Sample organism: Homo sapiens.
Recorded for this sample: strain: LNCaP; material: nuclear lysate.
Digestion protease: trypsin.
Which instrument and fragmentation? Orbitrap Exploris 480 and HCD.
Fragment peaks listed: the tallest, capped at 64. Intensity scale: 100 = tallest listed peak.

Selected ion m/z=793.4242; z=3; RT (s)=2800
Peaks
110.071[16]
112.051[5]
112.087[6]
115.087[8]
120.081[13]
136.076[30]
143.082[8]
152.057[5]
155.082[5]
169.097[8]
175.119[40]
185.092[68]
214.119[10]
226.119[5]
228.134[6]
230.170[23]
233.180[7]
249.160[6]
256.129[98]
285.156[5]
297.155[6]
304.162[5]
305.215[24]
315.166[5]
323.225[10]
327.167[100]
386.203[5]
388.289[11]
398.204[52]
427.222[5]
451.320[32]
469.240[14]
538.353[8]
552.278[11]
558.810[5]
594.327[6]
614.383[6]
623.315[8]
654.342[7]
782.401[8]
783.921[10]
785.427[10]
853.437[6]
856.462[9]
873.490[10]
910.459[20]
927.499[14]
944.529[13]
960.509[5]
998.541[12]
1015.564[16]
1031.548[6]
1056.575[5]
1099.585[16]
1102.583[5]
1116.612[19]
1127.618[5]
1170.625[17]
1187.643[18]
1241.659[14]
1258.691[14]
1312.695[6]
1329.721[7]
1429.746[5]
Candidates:
1. [TMTpro]-FSDQAGPAIPTSNSYSK[TMTpro] [0.90]
Theoretical neutral mass: 2377.2411 Da
Explained intensity: 15%
Cleavages seen: 6 of 16
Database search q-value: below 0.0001
Source protein: Isoform 13 of Serine/threonine-protein kinase MARK2 (MARK2, Q7KZI7-13)
Taxon: Homo sapiens
Neutral mass: 2377.251 Da
Order not shown by the fragments: F1-D3, P7-Y15
Ion assignments:
120.081	imm F
136.076	imm Y
305.215	tag ion
451.320	y1
538.353	y2
654.342	b3
782.401	b4
853.437	b5
910.459	b6